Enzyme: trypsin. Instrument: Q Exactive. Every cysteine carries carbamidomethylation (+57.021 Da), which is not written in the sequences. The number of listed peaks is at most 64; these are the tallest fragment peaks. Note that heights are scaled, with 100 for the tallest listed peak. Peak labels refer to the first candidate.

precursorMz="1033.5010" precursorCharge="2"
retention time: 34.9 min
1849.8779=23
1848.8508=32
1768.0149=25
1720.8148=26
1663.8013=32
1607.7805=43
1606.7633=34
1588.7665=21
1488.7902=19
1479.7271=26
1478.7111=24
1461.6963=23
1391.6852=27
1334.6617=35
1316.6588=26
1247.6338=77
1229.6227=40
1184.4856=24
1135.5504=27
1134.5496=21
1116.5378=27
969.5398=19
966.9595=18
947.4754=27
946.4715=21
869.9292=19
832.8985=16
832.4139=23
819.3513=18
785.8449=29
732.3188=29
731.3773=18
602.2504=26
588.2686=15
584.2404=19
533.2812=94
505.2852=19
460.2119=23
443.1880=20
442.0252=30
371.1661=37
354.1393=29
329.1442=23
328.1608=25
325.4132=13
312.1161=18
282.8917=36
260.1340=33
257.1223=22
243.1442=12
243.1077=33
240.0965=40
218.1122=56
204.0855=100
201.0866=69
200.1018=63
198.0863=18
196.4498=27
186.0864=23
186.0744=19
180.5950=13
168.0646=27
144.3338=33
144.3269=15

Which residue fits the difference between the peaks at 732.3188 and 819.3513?
The residue matching the gap of 87.0325 is serine (S), residue mass 87.0320.

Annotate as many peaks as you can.
m/z 218.1122: y2 +QA
m/z 460.2119: y5 +GGQ
m/z 588.2686: y6 +Q
m/z 732.3188: y8 +GS
m/z 819.3513: y9 +S
m/z 533.2812: b5
m/z 731.3773: b7 +PT
m/z 946.4715: b9 +TN
m/z 1134.5496: b11 +ST
m/z 1247.6338: b12 +L
m/z 1334.6617: b13 +S
m/z 1391.6852: b14 +G
m/z 1478.7111: b15 +S
m/z 1606.7633: b16 +Q
m/z 1663.8013: b17 +G
m/z 832.4139: b17²⁺
m/z 1720.8148: b18 +G
m/z 1848.8508: b19 +Q
m/z 200.1018: y2-H2O
m/z 201.0866: y2-NH3
m/z 328.1608: y3-H2O
m/z 329.1442: y3-NH3
m/z 443.1880: y5-NH3
m/z 1116.5378: b11-H2O
m/z 1229.6227: b12-H2O
m/z 1316.6588: b13-H2O
m/z 1461.6963: b15-NH3
m/z 1588.7665: b16-H2O
m/z 505.2852: a5
m/z 186.0864: internal QG
m/z 243.1077: internal QGG
m/z 257.1223: internal QQ
m/z 371.1661: internal QGGQ
m/z 1135.5504: b11 13C
m/z 1479.7271: b15 13C
m/z 1607.7805: b16 13C

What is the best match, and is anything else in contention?
IGPQHPTTNSTLSGSQGGQQA - firm

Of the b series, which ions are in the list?
b5, b7, b9, b11, b12, b13, b14, b15, b16, b17, b18 and b19.

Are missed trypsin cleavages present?
No.

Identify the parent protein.
RAB2A, member RAS oncogene family (RAB2A, A0A671XT78), residues 187 to 207.

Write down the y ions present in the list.
y2, y5, y6, y8 and y9.